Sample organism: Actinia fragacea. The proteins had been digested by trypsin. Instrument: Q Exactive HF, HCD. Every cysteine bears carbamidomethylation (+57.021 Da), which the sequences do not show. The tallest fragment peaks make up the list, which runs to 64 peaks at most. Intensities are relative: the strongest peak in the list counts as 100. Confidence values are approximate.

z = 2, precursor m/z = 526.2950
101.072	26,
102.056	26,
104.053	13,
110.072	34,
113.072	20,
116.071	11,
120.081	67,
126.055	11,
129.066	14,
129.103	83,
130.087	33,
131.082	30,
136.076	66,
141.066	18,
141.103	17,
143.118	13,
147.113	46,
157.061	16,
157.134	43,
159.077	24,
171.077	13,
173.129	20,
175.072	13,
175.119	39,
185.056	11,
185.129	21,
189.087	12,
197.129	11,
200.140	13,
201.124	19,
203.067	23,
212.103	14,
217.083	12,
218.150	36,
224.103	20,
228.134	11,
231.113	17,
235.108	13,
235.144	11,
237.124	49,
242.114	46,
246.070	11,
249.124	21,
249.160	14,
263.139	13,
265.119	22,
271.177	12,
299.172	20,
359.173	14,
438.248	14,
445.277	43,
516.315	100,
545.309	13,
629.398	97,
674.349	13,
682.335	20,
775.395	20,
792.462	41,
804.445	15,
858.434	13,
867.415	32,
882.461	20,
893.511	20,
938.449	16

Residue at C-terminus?
The residue is lysine (K).

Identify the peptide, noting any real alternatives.
1. GTTYLAGGIAK: 0.99

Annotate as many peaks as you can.
y1 (147.11), y2 (218.15), y5 (445.28), y6 (516.32), y7 (629.40), y8 (792.46), y9 (893.51), b2 (159.08), y1-H2O (129.10), y1-NH3 (130.09), y2-H2O (200.14), y2-NH3 (201.12), b2-H2O (141.07), b3-H2O (242.11), a2 (131.08), int. GGI (228.13), int. LAGG (299.17), Y immonium (136.08)

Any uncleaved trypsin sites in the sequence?
No.

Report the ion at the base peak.
Ion: y6. m/z: 516.315. Corresponds to the last 6 residues (AGGIAK), charge 1+.

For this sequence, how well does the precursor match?
m/z (calc) = 526.2928; error = +4.3 ppm.

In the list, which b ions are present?
b2.